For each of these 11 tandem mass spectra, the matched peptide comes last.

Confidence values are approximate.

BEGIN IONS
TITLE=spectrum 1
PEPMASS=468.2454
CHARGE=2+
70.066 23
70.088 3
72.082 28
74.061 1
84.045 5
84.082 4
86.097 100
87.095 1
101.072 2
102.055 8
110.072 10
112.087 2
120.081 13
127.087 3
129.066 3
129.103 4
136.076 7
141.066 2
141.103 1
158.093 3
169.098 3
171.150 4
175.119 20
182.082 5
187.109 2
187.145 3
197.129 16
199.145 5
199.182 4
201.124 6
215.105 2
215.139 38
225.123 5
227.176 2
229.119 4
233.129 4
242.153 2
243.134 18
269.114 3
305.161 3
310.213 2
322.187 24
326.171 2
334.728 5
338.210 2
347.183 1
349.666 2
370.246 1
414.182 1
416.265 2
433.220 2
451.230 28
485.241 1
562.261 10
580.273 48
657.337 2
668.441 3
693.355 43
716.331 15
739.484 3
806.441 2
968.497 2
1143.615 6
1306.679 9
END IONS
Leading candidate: ELLEEFR (confidence 99%)
Mods: none
Explained intensity: 65%
Order taken from the database: none
Marked peaks: 175.119 y1 | 322.187 y2 | 451.230 y3 | 580.273 y4 | 693.355 y5 | 347.183 y5 2+ | 806.441 y6 | 243.134 b2 | 158.093 y1-NH3 | 305.161 y2-NH3 | 433.220 y3-H2O | 562.261 y4-H2O | 225.123 b2-H2O | 338.210 b3-H2O | 102.055 a1 | 215.139 a2 | 199.182 int LL-CO | 227.176 int LL | 84.045 imm(E-H2O) | 86.097 imm(L/I) | 112.087 imm(R-NH3) | 120.081 imm(F)

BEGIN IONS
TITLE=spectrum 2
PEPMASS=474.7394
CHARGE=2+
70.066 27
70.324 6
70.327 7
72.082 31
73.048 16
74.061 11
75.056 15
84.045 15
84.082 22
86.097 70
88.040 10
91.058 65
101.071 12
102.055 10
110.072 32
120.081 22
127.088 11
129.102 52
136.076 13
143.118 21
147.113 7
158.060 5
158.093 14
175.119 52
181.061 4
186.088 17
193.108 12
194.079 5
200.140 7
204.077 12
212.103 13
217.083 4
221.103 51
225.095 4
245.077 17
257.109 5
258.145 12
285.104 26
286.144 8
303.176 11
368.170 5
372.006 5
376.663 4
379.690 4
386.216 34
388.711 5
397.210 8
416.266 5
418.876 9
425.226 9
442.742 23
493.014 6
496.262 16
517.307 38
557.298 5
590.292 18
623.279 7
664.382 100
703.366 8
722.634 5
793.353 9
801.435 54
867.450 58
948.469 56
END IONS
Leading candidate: M[Oxidation]HFTIQR (confidence 99%)
Mods: oxidation on M1
Explained intensity: 48%
Order taken from the database: none
Marked peaks: 175.119 y1 | 303.176 y2 | 416.266 y3 | 517.307 y4 | 664.382 y5 | 801.435 y6 | 285.104 b2 | 158.093 y1-NH3 | 221.103 b2-CH4SO | 368.170 b3-CH4SO | 257.109 a2 | 442.742 parent-CH4SO 2+ | 948.469 parent | 74.061 imm(T) | 84.045 imm(Q-NH3) | 86.097 imm(L/I) | 101.071 imm(Q) | 110.072 imm(H) | 120.081 imm(F)

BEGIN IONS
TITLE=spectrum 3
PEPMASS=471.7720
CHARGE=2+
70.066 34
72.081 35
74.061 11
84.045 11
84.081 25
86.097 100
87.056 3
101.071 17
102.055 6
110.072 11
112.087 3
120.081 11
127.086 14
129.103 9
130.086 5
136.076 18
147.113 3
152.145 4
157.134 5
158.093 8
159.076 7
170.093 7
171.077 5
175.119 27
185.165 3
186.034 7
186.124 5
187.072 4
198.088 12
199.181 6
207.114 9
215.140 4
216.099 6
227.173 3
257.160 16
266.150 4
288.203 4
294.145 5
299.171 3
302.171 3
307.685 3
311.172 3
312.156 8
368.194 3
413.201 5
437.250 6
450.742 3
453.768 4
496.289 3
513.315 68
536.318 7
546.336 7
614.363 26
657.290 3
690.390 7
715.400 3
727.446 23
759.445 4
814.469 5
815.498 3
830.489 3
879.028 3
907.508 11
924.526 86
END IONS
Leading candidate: QSLTPQLR (confidence 99%)
Mods: none
Explained intensity: 53%
Order taken from the database: P5-Q6
Marked peaks: 175.119 y1 | 288.203 y2 | 513.315 y4 | 257.160 y4 2+ | 614.363 y5 | 307.685 y5 2+ | 727.446 y6 | 814.469 y7 | 216.099 b2 | 158.093 y1-NH3 | 496.289 y4-NH3 | 299.171 y5-NH3 2+ | 198.088 b2-H2O | 311.172 b3-H2O | 312.156 b3-NH3 | 413.201 b4-NH3 | 101.071 a1 | 215.140 int LT | 302.171 int SLT | 70.066 imm(P) | 74.061 imm(T) | 84.045 imm(Q-NH3) | 86.097 imm(L/I) | 112.087 imm(R-NH3)

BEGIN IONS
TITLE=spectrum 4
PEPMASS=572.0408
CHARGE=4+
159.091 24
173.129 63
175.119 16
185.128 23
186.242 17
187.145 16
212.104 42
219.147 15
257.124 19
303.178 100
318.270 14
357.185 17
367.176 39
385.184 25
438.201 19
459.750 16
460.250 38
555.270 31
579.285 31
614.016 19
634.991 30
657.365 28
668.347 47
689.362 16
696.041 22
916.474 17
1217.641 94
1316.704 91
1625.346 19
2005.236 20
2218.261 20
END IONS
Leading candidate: QGAQPPNEFVALDHLLHDQR (confidence 99%)
Mods: none
Explained intensity: 60%
Order taken from the database: Q1-A3, N7-F9, A11-D13, H14-L15, H17-D18
Marked peaks: 175.119 y1 | 303.178 y2 | 555.270 y4 | 668.347 y5 | 459.750 y7 2+ | 1217.641 y10 | 1316.704 y11 | 257.124 b3 | 385.184 b4 | 579.285 b6 | 367.176 b4-H2O | 185.128 int AL | 212.104 int PN | 438.201 int PPNE

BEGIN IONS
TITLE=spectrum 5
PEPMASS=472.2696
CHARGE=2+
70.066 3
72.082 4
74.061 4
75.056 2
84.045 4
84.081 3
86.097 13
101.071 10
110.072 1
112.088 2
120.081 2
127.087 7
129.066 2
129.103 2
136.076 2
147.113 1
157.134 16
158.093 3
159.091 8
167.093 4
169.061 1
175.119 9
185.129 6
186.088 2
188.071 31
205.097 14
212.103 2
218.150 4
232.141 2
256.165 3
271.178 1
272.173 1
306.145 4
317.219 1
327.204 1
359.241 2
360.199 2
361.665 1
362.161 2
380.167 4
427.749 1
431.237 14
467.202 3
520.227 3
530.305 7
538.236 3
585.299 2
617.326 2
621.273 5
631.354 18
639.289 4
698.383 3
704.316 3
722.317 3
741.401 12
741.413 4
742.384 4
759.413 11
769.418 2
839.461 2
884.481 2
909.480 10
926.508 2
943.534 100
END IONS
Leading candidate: ALQTVAQGR (confidence 99%)
Mods: none
Explained intensity: 60%
Order taken from the database: A1-L2
Marked peaks: 175.119 y1 | 232.141 y2 | 360.199 y3 | 431.237 y4 | 530.305 y5 | 631.354 y6 | 759.413 y7 | 185.129 b2 | 769.418 b8 | 158.093 y1-NH3 | 741.401 y7-H2O | 742.384 y7-NH3 | 427.749 y8-H2O 2+ | 157.134 a2 | 943.534 parent | 72.082 imm(V) | 74.061 imm(T) | 84.045 imm(Q-NH3) | 86.097 imm(L/I) | 101.071 imm(Q) | 112.088 imm(R-NH3)

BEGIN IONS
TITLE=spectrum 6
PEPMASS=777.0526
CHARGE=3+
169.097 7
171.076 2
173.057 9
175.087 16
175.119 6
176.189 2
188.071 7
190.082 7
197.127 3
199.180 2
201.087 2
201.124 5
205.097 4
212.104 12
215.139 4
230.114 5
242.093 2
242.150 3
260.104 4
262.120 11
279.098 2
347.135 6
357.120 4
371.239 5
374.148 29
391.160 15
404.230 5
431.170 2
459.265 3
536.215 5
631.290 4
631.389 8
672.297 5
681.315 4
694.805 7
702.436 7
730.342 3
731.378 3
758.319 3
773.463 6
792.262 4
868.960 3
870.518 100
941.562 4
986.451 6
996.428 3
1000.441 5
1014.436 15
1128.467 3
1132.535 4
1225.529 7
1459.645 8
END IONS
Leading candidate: ADFDRYM[Oxidation]VPNYAPAAFIPVR (confidence 90%)
Mods: oxidation on M7
Explained intensity: 49%
Order taken from the database: A1-V8, P9-N10, F16-I17, P18-V19
Marked peaks: 175.119 y1 | 371.239 y3 | 631.389 y5 | 702.436 y6 | 773.463 y7 | 870.518 y8 | 941.562 y9 | 1014.436 b8 | 1225.529 b10 | 694.805 b11 2+ | 1459.645 b12 | 996.428 b8-H2O | 169.097 int AP | 197.127 int VP | 212.104 int PN

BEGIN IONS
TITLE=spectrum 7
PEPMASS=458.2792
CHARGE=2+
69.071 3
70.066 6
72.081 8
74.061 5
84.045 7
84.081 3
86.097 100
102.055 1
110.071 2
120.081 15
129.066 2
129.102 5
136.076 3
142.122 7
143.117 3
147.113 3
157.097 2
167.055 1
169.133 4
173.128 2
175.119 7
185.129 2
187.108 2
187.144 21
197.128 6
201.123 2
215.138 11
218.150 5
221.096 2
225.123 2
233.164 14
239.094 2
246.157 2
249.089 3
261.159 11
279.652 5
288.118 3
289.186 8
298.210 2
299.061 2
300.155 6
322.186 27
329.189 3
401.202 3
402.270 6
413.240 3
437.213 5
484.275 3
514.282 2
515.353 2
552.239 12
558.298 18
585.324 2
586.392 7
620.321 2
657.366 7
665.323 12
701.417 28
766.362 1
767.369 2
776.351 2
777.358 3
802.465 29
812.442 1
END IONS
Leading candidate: ITDALLAAK (confidence 99%)
Mods: none
Explained intensity: 55%
Order taken from the database: none
Marked peaks: 147.113 y1 | 218.150 y2 | 289.186 y3 | 402.270 y4 | 515.353 y5 | 586.392 y6 | 701.417 y7 | 802.465 y8 | 215.138 b2 | 401.202 b4 | 514.282 b5 | 129.102 y1-H2O | 201.123 y2-NH3 | 197.128 b2-H2O | 187.144 a2 | 185.129 int AL | 288.118 int TDA | 298.210 int ALL | 300.155 int DAL | 413.240 int DALL | 74.061 imm(T) | 84.081 imm(K-NH3) | 86.097 imm(L/I)

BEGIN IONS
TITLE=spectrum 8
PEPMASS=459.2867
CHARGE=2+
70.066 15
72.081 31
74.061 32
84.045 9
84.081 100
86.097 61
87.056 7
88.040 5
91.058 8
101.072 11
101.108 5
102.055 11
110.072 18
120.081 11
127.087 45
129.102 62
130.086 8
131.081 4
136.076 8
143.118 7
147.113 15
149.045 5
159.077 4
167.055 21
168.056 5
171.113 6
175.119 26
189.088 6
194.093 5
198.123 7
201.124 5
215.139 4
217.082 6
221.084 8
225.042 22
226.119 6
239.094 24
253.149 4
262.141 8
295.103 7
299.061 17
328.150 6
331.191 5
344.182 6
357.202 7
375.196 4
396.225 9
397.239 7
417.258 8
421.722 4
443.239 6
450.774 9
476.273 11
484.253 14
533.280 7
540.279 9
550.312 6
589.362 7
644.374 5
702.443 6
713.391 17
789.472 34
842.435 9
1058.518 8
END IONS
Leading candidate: KSILTIDK (confidence 99%)
Mods: none
Explained intensity: 42%
Order taken from the database: T5-I6
Marked peaks: 147.113 y1 | 262.141 y2 | 476.273 y4 | 589.362 y5 | 702.443 y6 | 789.472 y7 | 129.102 y1-H2O | 130.086 y1-NH3 | 198.123 b2-H2O | 101.108 a1 | 450.774 parent-NH3 2+ | 74.061 imm(T) | 84.081 imm(K-NH3) | 86.097 imm(L/I) | 88.040 imm(D)

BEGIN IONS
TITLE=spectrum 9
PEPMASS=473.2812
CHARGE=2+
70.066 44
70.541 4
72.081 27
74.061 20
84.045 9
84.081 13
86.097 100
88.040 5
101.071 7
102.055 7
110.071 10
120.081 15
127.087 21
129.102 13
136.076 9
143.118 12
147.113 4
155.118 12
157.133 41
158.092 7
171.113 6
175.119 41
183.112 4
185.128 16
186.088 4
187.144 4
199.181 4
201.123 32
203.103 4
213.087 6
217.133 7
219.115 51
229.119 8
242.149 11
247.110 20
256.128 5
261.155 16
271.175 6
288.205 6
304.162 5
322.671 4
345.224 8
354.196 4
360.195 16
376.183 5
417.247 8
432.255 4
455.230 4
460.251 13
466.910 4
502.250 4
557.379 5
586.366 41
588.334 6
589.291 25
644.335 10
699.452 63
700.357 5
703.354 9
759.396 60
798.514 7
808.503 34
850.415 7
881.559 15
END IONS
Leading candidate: M[Oxidation]VLLQAVR (confidence 98%)
Mods: oxidation on M1
Explained intensity: 40%
Order taken from the database: L4-Q5, A6-V7
Marked peaks: 175.119 y1 | 345.224 y3 | 586.366 y5 | 699.452 y6 | 798.514 y7 | 247.110 b2 | 360.195 b3 | 158.092 y1-NH3 | 183.112 b2-CH4SO | 219.115 a2 | 72.081 imm(V) | 84.045 imm(Q-NH3) | 86.097 imm(L/I) | 101.071 imm(Q)

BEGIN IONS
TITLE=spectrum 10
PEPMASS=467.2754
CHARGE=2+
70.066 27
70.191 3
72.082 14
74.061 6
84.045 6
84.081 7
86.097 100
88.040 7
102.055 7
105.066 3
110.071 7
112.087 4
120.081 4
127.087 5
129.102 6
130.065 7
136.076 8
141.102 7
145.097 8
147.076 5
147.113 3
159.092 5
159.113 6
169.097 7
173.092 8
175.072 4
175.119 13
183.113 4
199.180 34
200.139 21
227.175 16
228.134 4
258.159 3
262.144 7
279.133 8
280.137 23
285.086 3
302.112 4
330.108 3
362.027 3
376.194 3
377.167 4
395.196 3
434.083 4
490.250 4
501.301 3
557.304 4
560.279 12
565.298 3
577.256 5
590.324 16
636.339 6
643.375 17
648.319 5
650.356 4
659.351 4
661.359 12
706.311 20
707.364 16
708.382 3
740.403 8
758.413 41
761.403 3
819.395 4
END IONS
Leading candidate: ILAAVAM[Oxidation]TK (confidence 99%)
Mods: oxidation on M7
Explained intensity: 35%
Order taken from the database: V5-A6, M7-T8
Marked peaks: 147.113 y1 | 395.196 y3 | 565.298 y5 | 636.339 y6 | 227.175 b2 | 129.102 y1-H2O | 501.301 y5-CH4SO | 643.375 y7-CH4SO | 199.180 a2 | 72.082 imm(V) | 74.061 imm(T) | 84.081 imm(K-NH3) | 86.097 imm(L/I)

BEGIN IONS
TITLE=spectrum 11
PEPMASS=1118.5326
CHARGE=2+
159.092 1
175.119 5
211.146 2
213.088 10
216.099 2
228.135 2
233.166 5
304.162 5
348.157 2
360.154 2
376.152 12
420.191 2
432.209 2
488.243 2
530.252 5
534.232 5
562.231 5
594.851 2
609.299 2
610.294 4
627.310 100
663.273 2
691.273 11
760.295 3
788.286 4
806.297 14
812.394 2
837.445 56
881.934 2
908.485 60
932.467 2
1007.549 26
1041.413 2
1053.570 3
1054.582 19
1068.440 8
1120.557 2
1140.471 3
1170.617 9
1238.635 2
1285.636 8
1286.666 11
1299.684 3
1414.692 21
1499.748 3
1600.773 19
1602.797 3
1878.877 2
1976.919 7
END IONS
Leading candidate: LFPDYWEDYVAPIPPEER (confidence 99%)
Mods: none
Explained intensity: 80%
Order taken from the database: L1-P3, D4-Y5, P12-I13, P15-E16
Marked peaks: 175.119 y1 | 304.162 y2 | 530.252 y4 | 627.310 y5 | 837.445 y7 | 908.485 y8 | 1007.549 y9 | 1170.617 y10 | 1285.636 y11 | 1414.692 y12 | 1600.773 y13 | 1878.877 y15 | 609.299 y5-H2O | 610.294 y5-NH3 | 233.166 a2 | 211.146 int PI | 213.088 int PD | 360.154 int FPD | 376.152 int PDY | 562.231 int PDYW | 691.273 int PDYWE | 806.297 int PDYWED | 159.092 imm(W)

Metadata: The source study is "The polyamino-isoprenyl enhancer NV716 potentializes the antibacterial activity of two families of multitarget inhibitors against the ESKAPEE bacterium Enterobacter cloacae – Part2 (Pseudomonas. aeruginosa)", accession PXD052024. The sample was taken from Pseudomonas aeruginosa BWHPSA046. Target proteins of the cyclophostin/cyclipostin analog inhibitor probe CyC32yne were captured from a total lysate of Pseudomonas aeruginosa PAO1 by click-chemistry activity-based protein profiling. Probe-treated lysate was compared with a DMSO control lysate by label-free proteomics. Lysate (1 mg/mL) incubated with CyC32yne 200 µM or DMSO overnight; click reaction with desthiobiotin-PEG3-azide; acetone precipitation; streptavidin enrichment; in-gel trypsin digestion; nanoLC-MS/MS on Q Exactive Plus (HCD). Protease for the digest: trypsin. Spectra were acquired on Q Exactive Plus. Multiply charged fragments may be listed at their singly charged m/z, since the data were charge-deconvoluted.